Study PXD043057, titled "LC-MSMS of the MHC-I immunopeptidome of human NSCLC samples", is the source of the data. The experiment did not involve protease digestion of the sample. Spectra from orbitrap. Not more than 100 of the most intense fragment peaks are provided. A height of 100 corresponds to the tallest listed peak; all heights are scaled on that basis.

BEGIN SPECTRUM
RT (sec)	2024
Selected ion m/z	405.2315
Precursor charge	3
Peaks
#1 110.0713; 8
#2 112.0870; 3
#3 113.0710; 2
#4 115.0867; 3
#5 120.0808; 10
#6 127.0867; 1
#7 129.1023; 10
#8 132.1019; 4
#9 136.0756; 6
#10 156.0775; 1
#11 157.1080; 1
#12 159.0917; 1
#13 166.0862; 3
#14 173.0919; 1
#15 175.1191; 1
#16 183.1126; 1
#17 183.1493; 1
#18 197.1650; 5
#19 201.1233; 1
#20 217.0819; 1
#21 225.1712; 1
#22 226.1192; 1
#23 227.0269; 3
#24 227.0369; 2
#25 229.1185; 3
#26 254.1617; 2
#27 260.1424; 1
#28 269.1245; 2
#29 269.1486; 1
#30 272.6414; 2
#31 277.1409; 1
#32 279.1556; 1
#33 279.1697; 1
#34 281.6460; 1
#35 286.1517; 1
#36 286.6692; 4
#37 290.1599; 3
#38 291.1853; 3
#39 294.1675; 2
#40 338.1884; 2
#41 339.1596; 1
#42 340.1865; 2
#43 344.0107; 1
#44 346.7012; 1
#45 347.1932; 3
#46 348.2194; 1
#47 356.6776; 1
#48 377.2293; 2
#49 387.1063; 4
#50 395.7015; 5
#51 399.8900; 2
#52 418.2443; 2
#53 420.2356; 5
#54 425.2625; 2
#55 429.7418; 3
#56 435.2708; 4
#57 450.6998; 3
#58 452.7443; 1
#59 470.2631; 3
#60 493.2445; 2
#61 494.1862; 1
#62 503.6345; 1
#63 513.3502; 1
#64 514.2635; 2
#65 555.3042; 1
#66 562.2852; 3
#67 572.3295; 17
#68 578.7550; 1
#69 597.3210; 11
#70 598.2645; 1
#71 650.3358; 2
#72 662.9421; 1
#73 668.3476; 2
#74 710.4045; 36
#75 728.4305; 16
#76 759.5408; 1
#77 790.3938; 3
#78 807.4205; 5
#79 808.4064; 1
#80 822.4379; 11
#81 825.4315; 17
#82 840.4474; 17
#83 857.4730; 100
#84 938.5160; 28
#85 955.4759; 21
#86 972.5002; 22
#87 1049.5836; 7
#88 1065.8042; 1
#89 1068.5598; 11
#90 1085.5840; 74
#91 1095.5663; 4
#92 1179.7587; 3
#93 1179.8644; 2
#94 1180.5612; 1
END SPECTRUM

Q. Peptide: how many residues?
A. Length: 9 residues.

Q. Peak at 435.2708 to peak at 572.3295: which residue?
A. Gap of 137.0587 observed, consistent with residue mass 137.0589 for histidine (H).

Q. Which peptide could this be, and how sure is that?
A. KLDERHRLF (near certain)

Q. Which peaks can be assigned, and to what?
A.
ion	m/z
y6	857.4730
y8	1085.5840
y7	972.5002
y7-NH3	955.4759
y4	572.3295
y6-NH3	840.4474
y5	728.4305
y8-NH3	1068.5598
immonium F	120.0808
immonium H	110.0713
y6-H2O++	420.2356
y3	435.2708
y4++	286.6692
y1	166.0862
immonium R-NH3	112.0870
LD internal	229.1185
RH internal	294.1675
b3-NH3	340.1865
y3-NH3	418.2443
LDER internal	514.2635
LD-CO internal	201.1233
y4-NH3	555.3042
ER internal	286.1517
y2	279.1697

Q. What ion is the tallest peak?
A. The m/z 857.4730 peak is y6, meaning the last 6 residues (ERHRLF), charge 1+.

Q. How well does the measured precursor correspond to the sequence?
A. The theoretical m/z is 405.2315, which gives an error of -0.1 ppm.

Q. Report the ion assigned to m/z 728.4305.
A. That's y5 at m/z 728.4305, in other words the last 5 residues (RHRLF), charge 1+.

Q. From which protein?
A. Spectrin beta chain, non-erythrocytic 1 (SPTBN1, Q01082), residues 1693 to 1701.